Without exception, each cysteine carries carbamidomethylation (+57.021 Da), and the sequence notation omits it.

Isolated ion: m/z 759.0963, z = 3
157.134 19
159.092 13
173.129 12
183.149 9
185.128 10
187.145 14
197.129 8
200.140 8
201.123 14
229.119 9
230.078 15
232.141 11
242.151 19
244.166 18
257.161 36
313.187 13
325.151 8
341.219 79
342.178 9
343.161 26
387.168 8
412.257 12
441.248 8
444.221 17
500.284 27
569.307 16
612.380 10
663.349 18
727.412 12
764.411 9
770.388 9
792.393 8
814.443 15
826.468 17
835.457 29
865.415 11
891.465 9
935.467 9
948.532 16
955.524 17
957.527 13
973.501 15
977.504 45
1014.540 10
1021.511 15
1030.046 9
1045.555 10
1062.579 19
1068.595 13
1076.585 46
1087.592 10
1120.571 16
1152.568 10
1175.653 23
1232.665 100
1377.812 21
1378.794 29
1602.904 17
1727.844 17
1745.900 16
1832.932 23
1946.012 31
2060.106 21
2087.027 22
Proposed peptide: AAVAWEAAKPLVIEDVTVAPPK 0.99
PTMs: none
Molecular formula: C106H171N25O30
Mass error: +2.1 ppm
Matched intensity: 20%
Bonds covered: 10 of 21
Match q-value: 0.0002
Taxon: Candida albicans
Peaks accounted for: 244.17 (y2) | 341.22 (y3) | 412.26 (y4) | 612.38 (y6) | 826.47 (y8) | 1068.60 (y10) | 1377.81 (y13) | 242.15 (b3) | 313.19 (b4) | 770.39 (b8) | 387.17 (int AWE) | 159.09 (imm. W)

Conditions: Sample from Candida albicans. Conditions of this sample: strain: T0; genotype: wild type; material: cells; medium: YPD; time: exponential phase (OD 1.0-1.5). Digestion was done with trypsin. Spectra were acquired on Q Exactive.